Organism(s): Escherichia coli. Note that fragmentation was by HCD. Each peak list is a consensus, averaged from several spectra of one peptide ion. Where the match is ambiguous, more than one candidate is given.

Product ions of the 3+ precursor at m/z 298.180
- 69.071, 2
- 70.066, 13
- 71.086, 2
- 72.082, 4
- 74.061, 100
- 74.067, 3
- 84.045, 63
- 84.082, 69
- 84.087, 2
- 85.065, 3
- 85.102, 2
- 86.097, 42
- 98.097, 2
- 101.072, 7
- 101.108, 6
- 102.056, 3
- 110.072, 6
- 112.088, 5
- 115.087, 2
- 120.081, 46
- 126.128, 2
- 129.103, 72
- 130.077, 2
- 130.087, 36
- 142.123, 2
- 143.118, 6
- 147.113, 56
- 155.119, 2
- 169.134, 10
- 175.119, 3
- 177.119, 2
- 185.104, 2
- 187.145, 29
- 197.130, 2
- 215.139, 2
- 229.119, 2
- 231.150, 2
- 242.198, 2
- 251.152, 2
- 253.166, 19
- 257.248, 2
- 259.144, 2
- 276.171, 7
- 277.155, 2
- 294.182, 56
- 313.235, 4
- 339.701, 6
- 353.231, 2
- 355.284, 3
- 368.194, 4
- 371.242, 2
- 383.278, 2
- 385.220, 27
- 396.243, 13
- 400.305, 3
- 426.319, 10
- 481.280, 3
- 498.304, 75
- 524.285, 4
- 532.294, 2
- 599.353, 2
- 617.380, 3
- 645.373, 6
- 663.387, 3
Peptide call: TLRLDFK 99%
Elemental formula: C41H69N11O11; Calculated monoisotopic mass: 891.5178 Da; Explained intensity: 76%; Bonds covered: 5 of 6; Protein's organism: Escherichia coli
What each peak is:
147.113  y(1)
74.061  y(1)^2+
294.182  y(2)
339.701  y(5)^2+
396.243  y(6)^2+
215.139  b(2)
371.242  b(3)
599.353  b(5)
129.103  y(1)-18
130.087  y(1)-17
276.171  y(2)-18
277.155  y(2)-17
197.130  b(2)-18
353.231  b(3)-18
177.119  b(3)-18^2+
187.145  a(2)
229.119  int(LD)
383.278  int(LRL)
385.220  int(RLD)
498.304  int(LRLD)
532.294  int(RLDF)
84.082  imm. K-17
86.097  imm. L/I
101.108  imm. K
112.088  imm. R-17
120.081  imm. F